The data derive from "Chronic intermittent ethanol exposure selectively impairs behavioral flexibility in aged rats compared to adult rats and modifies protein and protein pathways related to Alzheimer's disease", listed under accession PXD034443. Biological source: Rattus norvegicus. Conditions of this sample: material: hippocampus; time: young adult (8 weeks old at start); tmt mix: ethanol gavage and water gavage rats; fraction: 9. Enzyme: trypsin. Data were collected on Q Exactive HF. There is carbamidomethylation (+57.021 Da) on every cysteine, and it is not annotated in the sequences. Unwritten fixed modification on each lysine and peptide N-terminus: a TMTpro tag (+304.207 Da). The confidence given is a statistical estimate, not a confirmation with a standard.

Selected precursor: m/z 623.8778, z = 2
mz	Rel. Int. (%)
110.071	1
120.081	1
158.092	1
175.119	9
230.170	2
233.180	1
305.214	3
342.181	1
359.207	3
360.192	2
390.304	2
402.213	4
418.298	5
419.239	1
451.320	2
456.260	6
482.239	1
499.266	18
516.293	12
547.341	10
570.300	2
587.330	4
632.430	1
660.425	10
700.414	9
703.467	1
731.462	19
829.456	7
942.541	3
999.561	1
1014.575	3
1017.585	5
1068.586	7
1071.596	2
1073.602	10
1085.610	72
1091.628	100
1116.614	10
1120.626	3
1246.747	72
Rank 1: LEIAPPFR 0.99
Calculated monoisotopic mass: 1245.7406 Da | Error: +0.4 ppm | Explained intensity: 45% | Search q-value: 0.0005 | Species: Rattus norvegicus | Measured neutral mass: 1245.741 Da | Stretches of unproven order: P6-F7
Assignments: immonium F = 120.08; y1-NH3 = 158.09; y1 = 175.12; cleaved tag = 305.21; PPF internal = 342.18; a1 = 390.30; y3-NH3 = 402.21; b1 = 418.30; y3 = 419.24; y4-NH3 = 499.27; y4 = 516.29; b2 = 547.34; y5-NH3 = 570.30; y5 = 587.33; a3 = 632.43; b3 = 660.43; y6 = 700.41; a4 = 703.47; b4 = 731.46; y7 = 829.46; prec = 1246.75